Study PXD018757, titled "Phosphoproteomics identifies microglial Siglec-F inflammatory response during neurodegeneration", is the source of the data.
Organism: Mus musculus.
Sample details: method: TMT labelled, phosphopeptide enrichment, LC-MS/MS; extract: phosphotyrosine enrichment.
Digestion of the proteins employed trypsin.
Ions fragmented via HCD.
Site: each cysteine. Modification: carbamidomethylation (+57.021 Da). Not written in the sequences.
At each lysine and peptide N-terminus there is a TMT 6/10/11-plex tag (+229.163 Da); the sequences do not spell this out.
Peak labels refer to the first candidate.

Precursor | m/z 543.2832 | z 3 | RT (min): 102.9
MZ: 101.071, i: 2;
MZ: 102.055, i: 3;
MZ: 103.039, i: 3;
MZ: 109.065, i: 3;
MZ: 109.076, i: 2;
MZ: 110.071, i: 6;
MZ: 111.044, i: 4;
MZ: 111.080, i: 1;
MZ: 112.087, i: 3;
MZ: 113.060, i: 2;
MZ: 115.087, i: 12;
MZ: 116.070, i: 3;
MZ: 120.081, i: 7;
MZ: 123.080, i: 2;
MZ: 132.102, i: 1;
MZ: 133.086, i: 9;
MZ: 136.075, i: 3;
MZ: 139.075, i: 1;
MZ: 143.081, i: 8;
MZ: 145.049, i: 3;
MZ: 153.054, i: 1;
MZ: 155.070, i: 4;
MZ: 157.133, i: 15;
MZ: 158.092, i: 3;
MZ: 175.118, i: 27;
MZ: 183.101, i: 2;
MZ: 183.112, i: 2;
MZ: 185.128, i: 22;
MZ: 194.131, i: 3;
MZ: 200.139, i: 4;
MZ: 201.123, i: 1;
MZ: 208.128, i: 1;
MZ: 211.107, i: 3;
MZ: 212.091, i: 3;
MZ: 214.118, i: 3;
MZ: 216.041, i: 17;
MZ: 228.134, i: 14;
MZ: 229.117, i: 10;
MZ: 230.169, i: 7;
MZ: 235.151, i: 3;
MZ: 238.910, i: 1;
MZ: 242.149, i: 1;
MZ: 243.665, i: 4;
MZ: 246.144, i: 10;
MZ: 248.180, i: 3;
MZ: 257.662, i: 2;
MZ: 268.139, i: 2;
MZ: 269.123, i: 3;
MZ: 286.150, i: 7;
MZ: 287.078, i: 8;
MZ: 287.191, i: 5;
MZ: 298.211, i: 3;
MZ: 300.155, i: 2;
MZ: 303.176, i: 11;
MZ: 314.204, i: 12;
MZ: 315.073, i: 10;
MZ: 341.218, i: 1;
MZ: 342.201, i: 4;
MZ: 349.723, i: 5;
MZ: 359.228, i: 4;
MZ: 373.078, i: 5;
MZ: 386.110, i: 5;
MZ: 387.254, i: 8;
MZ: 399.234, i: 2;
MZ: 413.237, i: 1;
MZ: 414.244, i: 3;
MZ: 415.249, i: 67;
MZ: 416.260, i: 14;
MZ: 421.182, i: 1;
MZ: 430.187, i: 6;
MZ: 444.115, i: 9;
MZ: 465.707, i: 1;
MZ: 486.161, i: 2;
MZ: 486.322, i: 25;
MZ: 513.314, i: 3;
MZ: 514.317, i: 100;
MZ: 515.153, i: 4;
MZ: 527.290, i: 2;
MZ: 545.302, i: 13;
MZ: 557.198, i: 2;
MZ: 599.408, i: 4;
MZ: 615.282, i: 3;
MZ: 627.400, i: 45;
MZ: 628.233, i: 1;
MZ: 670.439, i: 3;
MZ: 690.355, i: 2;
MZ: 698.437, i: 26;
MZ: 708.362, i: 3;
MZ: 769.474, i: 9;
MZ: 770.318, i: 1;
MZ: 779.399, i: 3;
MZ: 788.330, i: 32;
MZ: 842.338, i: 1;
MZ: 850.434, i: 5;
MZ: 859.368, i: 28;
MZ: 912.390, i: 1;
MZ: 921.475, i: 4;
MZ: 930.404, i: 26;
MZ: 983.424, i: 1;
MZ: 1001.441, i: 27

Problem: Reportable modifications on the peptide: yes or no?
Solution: Yes, the peptide is modified: phosphorylation on Y8.

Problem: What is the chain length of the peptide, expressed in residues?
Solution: A total of 12 residues.

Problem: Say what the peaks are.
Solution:
imm Q: 101.07
imm E: 102.06
imm R-NH3: 112.09
internal AA-CO: 115.09
imm Y: 136.08
internal AA: 143.08
internal LA-CO: 157.13
y1-NH3: 158.09
y1: 175.12
internal LA: 185.13
internal QV-CO: 200.14
internal AAA: 214.12
imm Y(ph): 216.04
internal QV: 228.13
whole tag: 230.17
internal LQ: 242.15
y2-NH3: 286.15
internal AY(ph)-CO: 287.08
b1: 287.19
y2: 303.18
internal AY(ph): 315.07
internal QVL: 341.22
internal Y(ph)E: 373.08
internal AAY(ph): 386.11
a2: 387.25
y3-NH3: 399.23
b2: 415.25
y3: 416.26
y6-H2O(2+): 421.18
y6(2+): 430.19
internal AY(ph)E: 444.12
y7(2+): 465.71
internal Y(ph)EL: 486.16
a3: 486.32
b3: 514.32
internal AAY(ph)E: 515.15
y4-H2O: 527.29
y4: 545.30
internal AY(ph)EL: 557.20
a4: 599.41
b4: 627.40
a5: 670.44
b5: 698.44
b6: 769.47
y5-H2O: 770.32
y5: 788.33
y6-NH3: 842.34
y6: 859.37
y7-H2O: 912.39
y7: 930.40
y8-H2O: 983.42
y8: 1001.44

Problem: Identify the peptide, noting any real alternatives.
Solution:
1) GQVLAAAY(ph)ELQR (prob. 0.99)